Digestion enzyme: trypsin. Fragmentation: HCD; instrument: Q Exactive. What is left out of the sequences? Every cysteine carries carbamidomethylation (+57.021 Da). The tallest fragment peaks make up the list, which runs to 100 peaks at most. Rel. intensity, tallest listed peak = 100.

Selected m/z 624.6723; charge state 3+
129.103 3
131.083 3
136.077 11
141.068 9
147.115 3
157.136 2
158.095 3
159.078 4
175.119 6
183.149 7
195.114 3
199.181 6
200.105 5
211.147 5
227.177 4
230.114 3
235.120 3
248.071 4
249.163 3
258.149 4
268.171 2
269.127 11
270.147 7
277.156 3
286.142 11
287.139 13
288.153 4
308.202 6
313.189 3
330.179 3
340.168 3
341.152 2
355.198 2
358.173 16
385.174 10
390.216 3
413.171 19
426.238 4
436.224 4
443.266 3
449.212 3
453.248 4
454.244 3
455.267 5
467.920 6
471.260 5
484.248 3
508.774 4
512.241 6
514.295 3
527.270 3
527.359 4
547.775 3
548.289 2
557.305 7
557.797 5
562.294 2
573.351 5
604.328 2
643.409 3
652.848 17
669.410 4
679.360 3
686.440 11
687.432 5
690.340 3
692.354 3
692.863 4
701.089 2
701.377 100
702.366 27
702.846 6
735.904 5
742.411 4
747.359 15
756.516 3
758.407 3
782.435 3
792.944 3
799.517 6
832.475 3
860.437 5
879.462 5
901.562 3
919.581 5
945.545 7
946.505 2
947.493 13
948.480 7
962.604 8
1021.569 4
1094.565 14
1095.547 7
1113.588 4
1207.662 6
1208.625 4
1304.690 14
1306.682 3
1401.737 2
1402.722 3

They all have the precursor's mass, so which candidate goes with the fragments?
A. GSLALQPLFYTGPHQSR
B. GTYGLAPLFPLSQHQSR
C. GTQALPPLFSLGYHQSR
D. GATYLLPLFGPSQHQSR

The answer is GTQALPPLFSLGYHQSR, option C.

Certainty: almost certain
Fragment assignments: 131.08 is a2+ | 136.08 is Imm-Y | 141.07 is b2-H2O+ | 158.10 is y1-NH3+ | 159.08 is b2+ | 175.12 is y1+ | 183.15 is internal-LP-CO | 195.11 is internal-PP | 200.11 is internal-QA | 211.15 is internal-LP | 230.11 is internal-TQ | 258.15 is internal-SLG | 269.13 is b3-H2O+ | 287.14 is b3+ | 308.20 is internal-LPP | 313.19 is internal-QAL | 330.18 is a4+ | 340.17 is b4-H2O+ | 341.15 is b4-NH3+ | 358.17 is b4+ | 390.22 is y3+ | 443.27 is a5+ | 453.25 is b5-H2O+ | 455.27 is internal-PPLF | 471.26 is b5+ | 527.27 is y4+ | 547.78 is y9++ | 604.33 is y10++ | 652.85 is y11++ | 690.34 is y5+ | 692.35 is y12-H2O++ | 692.86 is y12-NH3++ | 701.38 is y12++ | 747.36 is y6+ | 860.44 is y7+ | 947.49 is y8+ | 1094.57 is y9+ | 1304.69 is y11+ | 1401.74 is y12+